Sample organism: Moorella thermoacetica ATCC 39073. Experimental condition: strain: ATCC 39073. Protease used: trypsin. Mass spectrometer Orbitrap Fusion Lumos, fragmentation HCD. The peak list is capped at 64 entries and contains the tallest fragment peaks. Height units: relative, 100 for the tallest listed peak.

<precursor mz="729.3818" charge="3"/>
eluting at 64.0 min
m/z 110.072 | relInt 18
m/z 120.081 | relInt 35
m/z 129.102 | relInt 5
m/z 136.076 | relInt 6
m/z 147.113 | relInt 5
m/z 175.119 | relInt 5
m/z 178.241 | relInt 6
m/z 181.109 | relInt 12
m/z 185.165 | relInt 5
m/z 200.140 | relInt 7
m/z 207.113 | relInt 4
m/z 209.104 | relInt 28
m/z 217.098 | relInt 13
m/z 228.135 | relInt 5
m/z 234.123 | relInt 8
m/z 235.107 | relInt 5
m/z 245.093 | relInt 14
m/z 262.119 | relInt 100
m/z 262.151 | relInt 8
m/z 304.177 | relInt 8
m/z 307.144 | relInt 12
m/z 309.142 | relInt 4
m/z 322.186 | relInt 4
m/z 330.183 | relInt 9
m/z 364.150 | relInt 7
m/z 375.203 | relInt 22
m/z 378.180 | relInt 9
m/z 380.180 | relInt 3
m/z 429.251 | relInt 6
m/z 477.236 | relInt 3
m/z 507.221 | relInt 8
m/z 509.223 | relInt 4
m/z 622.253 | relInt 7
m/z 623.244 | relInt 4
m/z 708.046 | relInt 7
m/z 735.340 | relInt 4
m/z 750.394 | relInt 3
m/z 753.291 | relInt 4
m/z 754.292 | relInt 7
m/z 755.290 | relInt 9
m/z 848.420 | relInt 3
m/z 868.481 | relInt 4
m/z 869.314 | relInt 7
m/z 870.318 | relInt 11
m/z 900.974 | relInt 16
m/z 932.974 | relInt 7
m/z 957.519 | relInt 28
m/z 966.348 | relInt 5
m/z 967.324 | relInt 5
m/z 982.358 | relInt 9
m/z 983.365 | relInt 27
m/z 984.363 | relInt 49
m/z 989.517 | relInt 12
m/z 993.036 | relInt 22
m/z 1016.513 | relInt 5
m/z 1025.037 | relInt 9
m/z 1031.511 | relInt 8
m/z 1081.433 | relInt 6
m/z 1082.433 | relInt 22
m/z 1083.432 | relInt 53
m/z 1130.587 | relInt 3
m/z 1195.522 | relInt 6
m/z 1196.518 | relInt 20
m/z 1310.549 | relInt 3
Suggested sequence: HAISTIM[Oxidation]PFRPVNLMAESR, 80%; HAISTIMPFRPVNLM[Oxidation]AESR, 10%
Too few site-determining ions to place the modification firmly.
Source protein: RNA-binding protein Hfq (hfq, Q2RJF9)
Labelled peaks, assuming the first:
ion	m/z
y1	175.119
y2	262.151
y9	1016.513
y16^2	932.974
y17^2	989.517
y18^2	1025.037
b2	209.104
b3	322.186
y16-64^2	900.974
y17-64^2	957.519
y18-64^2	993.036
b3-18	304.177
a2	181.109
p-64^3	708.046
immonium H	110.072
immonium F	120.081
Likely co-fragmented peptide: FNIVNDMDEAC[Carbamidomethyl]K, 2+, precursor 728.32. Ions: y1 147.113, b2 262.119, y2 307.144, b3 375.203, y3 378.180, y4 507.221, y5 622.253, y6 753.291, y8 982.358, y9 1081.433